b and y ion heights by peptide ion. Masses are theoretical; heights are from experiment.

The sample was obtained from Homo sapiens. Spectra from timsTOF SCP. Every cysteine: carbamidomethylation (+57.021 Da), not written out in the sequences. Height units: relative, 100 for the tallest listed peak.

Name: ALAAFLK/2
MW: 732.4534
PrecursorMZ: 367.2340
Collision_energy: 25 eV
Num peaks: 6
260.197 45 y2
327.203 42 b4
407.265 28 y3
478.302 36 y4
549.340 100 y5
662.424 33 y6

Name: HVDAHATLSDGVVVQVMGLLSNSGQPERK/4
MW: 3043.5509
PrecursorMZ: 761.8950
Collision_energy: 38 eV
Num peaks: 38
280.632 59 b5^2+
303.214 39 y2
316.151 81 b6^2+
357.698 59 y6^2+
366.675 43 b7^2+
401.214 52 y7^2+
423.199 52 b4
423.217 72 b8^2+
524.246 68 b10^2+
529.309 34 y4
552.757 68 b11^2+
560.258 34 b5
602.291 98 b12^2+
614.836 29 y11^2+
631.295 32 b6
651.826 45 b13^2+
701.360 49 b14^2+
708.867 100 y13^2+
714.389 5 y6
732.342 26 b7
758.401 59 y14^2+
765.389 78 b15^2+
801.421 60 y7
822.430 91 y15^2+
845.426 13 b8
871.965 62 y16^2+
880.443 18 b17^2+
915.464 37 y8
921.499 78 y17^2+
932.458 79 b9
1002.496 67 y9
1047.485 49 b10
1100.573 56 y21^2+
1104.507 38 b11
1115.580 61 y10
1203.575 38 b12
1228.664 29 y11
1285.686 14 y12

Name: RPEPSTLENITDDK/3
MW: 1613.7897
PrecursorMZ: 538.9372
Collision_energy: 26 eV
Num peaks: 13
262.140 71 y2
383.204 43 b3
455.735 75 b8^2+
478.214 68 y4
567.289 39 b5
568.278 83 y10^2+
591.298 74 y5
668.336 77 b6
705.341 100 y6
781.420 77 b7
834.384 33 y7
910.463 52 b8
1135.548 43 y10